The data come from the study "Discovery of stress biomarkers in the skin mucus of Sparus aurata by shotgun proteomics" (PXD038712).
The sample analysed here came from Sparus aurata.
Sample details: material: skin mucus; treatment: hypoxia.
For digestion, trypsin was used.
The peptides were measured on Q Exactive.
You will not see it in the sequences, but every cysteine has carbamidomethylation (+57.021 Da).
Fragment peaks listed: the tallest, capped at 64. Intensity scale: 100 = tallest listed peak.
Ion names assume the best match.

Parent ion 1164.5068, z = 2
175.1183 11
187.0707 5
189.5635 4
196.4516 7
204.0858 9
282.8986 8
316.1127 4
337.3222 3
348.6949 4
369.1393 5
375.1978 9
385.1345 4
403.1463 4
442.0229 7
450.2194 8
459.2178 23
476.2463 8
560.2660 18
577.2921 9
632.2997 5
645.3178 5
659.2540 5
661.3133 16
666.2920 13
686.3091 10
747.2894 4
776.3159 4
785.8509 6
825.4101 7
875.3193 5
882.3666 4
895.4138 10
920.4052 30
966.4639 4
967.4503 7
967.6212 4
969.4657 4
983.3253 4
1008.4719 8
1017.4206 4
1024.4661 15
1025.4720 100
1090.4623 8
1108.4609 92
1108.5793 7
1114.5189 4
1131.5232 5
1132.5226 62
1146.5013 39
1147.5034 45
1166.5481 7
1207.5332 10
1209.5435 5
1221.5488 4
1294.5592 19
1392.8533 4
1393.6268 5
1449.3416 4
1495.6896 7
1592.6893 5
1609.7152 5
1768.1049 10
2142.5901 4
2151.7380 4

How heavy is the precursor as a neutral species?
2326.999 Da, calculated as (m/z − 1.00728) × 2.

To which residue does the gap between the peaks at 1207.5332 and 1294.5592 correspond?
The gap is 87.0260, which matches serine (S), residue mass 87.0320.

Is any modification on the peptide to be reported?
No, none.

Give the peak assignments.
450.2194 y4; 666.2920 y6 +TD; 882.3666 y8 +SE; 1108.4609 y10 +PE; 1207.5332 y11 +V; 1294.5592 y12 +S; 1393.6268 y13 +V; 1609.7152 y15 +DT; 187.0707 b2 +AD; 316.1127 b3 +E; 403.1463 b4 +S; 1592.6893 y15-NH3; 385.1345 b4-H2O; 659.2540 PESETD internal

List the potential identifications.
{"ADESTSQDTVSVPESETDSESK": "90%"}